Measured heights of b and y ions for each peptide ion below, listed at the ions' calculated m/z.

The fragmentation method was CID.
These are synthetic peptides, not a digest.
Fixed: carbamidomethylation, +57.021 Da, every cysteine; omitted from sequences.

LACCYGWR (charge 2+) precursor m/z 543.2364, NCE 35
175.119 20 y1
185.128 40 b2
345.159 80 b3
361.198 60 y2
418.220 140 y3
451.176 999 y6²⁺
486.694 110 y7²⁺
505.190 40 b4
581.283 120 y4
668.253 60 b5
725.275 30 b6
741.314 240 y5
901.344 280 y6
911.354 40 b7
972.381 60 y7

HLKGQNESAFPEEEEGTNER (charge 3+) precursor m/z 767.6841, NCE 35
251.150 40 b2
304.162 20 y2
404.209 30 b7²⁺
417.683 20 y7²⁺
418.204 30 y3
436.267 10 b4
447.725 20 b8²⁺
483.244 110 b9²⁺
519.252 40 y4
546.726 20 y9²⁺
556.778 420 b10²⁺
564.325 40 b5
576.274 200 y5
595.252 999 y10²⁺
605.304 60 b11²⁺
668.786 310 y11²⁺
669.826 160 b12²⁺
678.368 60 b6
704.305 90 y12²⁺
705.316 170 y6
734.347 160 b13²⁺
747.821 110 y13²⁺
798.868 180 b14²⁺
807.411 40 b7
834.359 110 y7
863.389 160 b15²⁺
869.364 20 y15²⁺
894.443 40 b8
933.393 30 y16²⁺
942.424 40 b17²⁺
963.401 120 y8
965.480 170 b9
999.445 20 b18²⁺
1025.951 30 y18²⁺
1082.493 30 y19²⁺
1092.444 60 y9
1112.548 370 b10
1189.497 699 y10
1336.565 60 y11
1338.644 30 b12
1407.602 10 y12

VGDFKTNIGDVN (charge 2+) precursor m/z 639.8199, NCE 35
232.129 100 y2
272.124 100 b3
347.156 10 y3
404.178 150 y4
419.193 60 b4
438.235 20 b8²⁺
504.261 20 y9²⁺
517.262 110 y5
524.259 599 b10²⁺
547.287 170 b5
561.775 140 y10²⁺
573.793 999 b11²⁺
590.286 50 y11²⁺
631.305 579 y6
648.335 40 b6
732.352 80 y7
762.378 80 b7
860.447 90 y8
875.462 609 b8
932.484 50 b9
1007.516 90 y9
1047.510 330 b10
1146.579 220 b11
1179.564 10 y11

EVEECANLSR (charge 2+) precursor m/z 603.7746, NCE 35
175.119 40 y1
229.118 60 b2
262.151 639 y2
358.161 60 b3
360.677 20 y6²⁺
375.235 360 y3
425.198 90 y7²⁺
487.203 60 b4
489.278 999 y4
539.253 40 y9²⁺
560.315 549 y5
647.234 50 b5
718.271 90 b6
720.346 619 y6
832.314 80 b7
849.388 410 y7
945.398 130 b8
978.431 360 y8
1032.430 70 b9

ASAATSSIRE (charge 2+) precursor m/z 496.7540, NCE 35
159.076 50 b2
230.114 110 b3
301.151 290 b4
346.682 20 y6²⁺
382.201 30 y7²⁺
402.198 220 b5
417.719 240 y8²⁺
461.235 50 y9²⁺
504.278 410 y4
591.310 769 y5
692.357 999 y6
763.394 290 y7
834.432 280 y8

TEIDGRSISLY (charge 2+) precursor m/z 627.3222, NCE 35
182.081 60 y1
231.098 390 b2
295.165 130 y2
344.182 150 b3
382.197 80 y3
398.222 20 y7²⁺
436.727 20 b8²⁺
455.735 20 y8²⁺
459.209 40 b4
480.243 180 b9²⁺
495.281 30 y4
512.277 999 y9²⁺
516.230 20 b5
536.785 859 b10²⁺
576.798 30 y10²⁺
582.313 50 y5
672.331 60 b6
738.414 30 y6
759.363 40 b7
795.436 100 y7
872.447 400 b8
910.463 839 y8
959.479 360 b9
1023.547 659 y9
1072.563 270 b10

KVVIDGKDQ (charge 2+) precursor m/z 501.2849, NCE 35
147.076 20 y1
228.171 120 b2
262.103 70 y2
327.239 170 b3
387.703 20 y7²⁺
390.198 20 y3
428.250 140 b8²⁺
437.237 120 y8²⁺
440.323 160 b4
447.220 410 y4
555.350 240 b5
562.247 360 y5
612.372 10 b6
675.331 420 y6
740.466 150 b7
774.399 999 y7
855.493 150 b8
873.468 519 y8

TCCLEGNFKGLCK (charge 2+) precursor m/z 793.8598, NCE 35
262.086 230 b2
307.143 384 y2
376.710 154 y6²⁺
420.228 307 y3
422.116 307 b3
433.731 77 y7²⁺
462.242 154 y8²⁺
477.249 845 y4
535.200 307 b4
555.739 154 b9²⁺
583.305 230 y10²⁺
584.250 154 b10²⁺
605.344 615 y5
640.792 154 b11²⁺
663.321 999 y11²⁺
664.243 461 b5
720.807 384 b12²⁺
721.264 384 b6
743.336 538 y12²⁺
752.412 845 y6
866.455 230 y7
923.477 922 y8
982.376 154 b8
1052.519 307 y9
1165.603 154 y10
1167.492 154 b10
1280.576 307 b11
1325.634 384 y11
1440.607 230 b12

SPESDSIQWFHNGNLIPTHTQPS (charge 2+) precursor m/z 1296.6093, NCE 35
516.194 44 b5
569.268 44 y5
603.226 22 b6
670.315 22 y6
716.310 22 b7
767.368 733 y7
844.368 33 b8
856.887 22 b15²⁺
880.452 133 y8
913.429 22 b16²⁺
938.958 22 y16²⁺
993.536 44 y9
995.500 44 y17²⁺
1012.479 33 b18²⁺
1030.448 100 b9
1039.016 222 y18²⁺
1081.009 55 b19²⁺
1107.579 33 y10
1131.532 144 b20²⁺
1140.046 222 y20²⁺
1164.601 111 y11
1177.516 122 b10
1195.562 999 b21²⁺
1204.567 155 y21²⁺
1244.088 55 b22²⁺
1253.093 33 y22²⁺
1278.644 166 y12
1314.575 89 b11
1415.703 155 y13
1428.618 89 b12
1485.639 33 b13
1562.771 144 y14
1599.682 44 b14
1712.766 133 b15
1748.850 111 y15
1825.850 877 b16
1876.909 44 y16